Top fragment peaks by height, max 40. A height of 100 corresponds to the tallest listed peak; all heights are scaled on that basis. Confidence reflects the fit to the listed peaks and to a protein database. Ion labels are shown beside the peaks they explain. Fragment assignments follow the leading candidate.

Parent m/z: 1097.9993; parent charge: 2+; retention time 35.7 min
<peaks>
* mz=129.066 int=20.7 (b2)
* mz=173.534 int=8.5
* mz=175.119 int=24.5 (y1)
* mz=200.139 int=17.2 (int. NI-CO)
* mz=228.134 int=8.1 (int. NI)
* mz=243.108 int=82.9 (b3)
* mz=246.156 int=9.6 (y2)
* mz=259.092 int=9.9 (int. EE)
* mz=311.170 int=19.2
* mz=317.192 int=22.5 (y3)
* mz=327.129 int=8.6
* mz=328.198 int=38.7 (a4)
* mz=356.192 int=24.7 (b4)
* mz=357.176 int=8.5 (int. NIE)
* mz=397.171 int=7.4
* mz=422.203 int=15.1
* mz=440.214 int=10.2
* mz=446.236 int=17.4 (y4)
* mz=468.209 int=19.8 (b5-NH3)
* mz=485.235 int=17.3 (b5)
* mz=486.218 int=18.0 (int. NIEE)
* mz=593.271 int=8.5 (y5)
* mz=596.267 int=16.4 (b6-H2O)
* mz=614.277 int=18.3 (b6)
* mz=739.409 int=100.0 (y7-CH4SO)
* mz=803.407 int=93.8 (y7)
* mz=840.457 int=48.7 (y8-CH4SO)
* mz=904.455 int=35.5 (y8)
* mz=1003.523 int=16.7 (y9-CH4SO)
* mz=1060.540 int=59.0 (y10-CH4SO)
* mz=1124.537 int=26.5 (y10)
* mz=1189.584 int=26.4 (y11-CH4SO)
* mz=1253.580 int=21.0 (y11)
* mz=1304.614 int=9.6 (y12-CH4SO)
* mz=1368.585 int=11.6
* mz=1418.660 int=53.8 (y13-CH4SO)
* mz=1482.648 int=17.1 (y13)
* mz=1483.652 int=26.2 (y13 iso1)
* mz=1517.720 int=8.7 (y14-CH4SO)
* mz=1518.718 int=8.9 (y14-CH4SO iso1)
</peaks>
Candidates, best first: {"GANIEEVNDEGYTPLM(+15.99)EAAR": 0.75, "GANLEEVNDEGYTPLM(+15.99)EAAR": 0.25}

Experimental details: enzyme=trypsin. Which instrument? Orbitrap Fusion.